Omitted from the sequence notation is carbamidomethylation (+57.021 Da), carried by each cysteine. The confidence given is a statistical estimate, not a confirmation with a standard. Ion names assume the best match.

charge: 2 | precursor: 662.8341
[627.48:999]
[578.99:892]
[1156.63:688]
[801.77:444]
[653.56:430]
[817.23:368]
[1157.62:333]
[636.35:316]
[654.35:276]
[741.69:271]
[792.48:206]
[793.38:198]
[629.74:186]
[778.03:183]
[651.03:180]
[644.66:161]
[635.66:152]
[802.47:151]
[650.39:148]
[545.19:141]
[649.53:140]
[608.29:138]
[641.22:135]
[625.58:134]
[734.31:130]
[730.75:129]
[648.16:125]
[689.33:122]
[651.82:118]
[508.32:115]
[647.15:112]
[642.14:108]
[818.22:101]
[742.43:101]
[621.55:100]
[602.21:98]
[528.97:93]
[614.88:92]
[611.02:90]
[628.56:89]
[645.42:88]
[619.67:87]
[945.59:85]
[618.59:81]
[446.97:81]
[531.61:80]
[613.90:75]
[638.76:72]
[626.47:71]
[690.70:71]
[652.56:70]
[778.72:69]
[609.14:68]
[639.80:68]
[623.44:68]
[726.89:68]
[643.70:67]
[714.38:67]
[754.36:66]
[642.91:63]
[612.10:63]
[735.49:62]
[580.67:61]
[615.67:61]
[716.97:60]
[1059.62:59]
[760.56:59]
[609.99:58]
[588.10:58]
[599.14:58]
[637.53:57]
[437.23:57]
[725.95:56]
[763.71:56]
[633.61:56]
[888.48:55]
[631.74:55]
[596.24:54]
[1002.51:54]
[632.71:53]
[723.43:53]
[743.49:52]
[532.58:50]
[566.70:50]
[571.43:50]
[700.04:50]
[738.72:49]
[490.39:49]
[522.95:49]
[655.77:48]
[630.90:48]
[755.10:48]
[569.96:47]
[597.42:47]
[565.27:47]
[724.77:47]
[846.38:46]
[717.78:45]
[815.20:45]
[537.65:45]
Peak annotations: 437.23 [b6]; 508.32 [b7]; 545.19 [y4]; 565.27 [b8]; 578.99 [y13++]; 602.21 [y5]; 627.48 [y14++]; 636.35 [b9]; 637.53 [b9 iso1]; 653.56 [parent-H2O++]; 689.33 [y6]; 723.43 [b10]; 817.23 [y8]; 818.22 [y8 iso1]; 888.48 [y9]; 945.59 [y10]; 1002.51 [y11]; 1059.62 [y12]; 1156.63 [y13]; 1157.62 [y13 iso1]
Sequence: APPGGGAGASGEIQR (99%)
Theoretical neutral mass: 1323.6531 Da; Precursor mass error: +0.4 ppm; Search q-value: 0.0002; From protein: ACT domain-containing protein (CHLRE_02g115350v5, A0A2K3E3D6); Position in protein: 497-511; Observed mass: 1323.654 Da; Order taken from the database: E12-R15

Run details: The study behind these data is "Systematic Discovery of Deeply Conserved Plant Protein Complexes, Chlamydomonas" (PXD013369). Source species: Chlamydomonas reinhardtii. Experimental condition: run type: fraction series; strain: UTEX 2337 (cell wall-less); material: whole cells; extract: nuclear extract (CelLytic PN kit); method: size exclusion fractionation (BioSep-SEC-s4000), Orbitrap Fusion; fraction: 27. Enzyme used for proteolysis: trypsin. Expect fragment mass errors of up to 0.5 m/z.